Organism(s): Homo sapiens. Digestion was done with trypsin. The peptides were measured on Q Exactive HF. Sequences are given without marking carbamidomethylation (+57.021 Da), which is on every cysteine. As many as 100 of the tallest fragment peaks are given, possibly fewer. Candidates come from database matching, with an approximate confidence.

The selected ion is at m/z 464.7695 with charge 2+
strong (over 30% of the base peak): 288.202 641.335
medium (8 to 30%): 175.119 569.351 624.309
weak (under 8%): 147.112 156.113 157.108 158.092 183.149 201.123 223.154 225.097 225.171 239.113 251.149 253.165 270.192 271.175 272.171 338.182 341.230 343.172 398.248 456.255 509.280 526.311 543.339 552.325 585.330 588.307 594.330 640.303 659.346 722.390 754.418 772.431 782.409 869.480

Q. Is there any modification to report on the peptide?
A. No.

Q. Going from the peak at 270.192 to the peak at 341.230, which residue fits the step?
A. The gap comes to 71.038. The residue that fits is alanine (A), residue mass 71.037.

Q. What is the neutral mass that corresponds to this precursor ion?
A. The neutral mass is 927.524 Da, from (m/z − 1.00728) × 2.

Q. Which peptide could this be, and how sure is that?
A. RIAGQDLR - secure, 99%

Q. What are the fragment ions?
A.
  157.108 y(1)-18
  158.092 y(1)-17
  175.119 y(1)
  253.165 b(2)-17
  270.192 b(2)
  271.175 y(2)-17
  288.202 y(2)
  341.230 b(3)
  398.248 b(4)
  456.255 parent-17^2+
  509.280 b(5)-17
  526.311 b(5)
  588.307 y(5)
  624.309 b(6)-17
  641.335 b(6)
  659.346 y(6)
  754.418 b(7)
  772.431 y(7)

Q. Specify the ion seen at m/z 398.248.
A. m/z 398.248, ion b(4), the first 4 residues (RIAG), charge 1+.

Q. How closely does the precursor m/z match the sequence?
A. m/z (calc) = 464.7698; error = -0.6 ppm.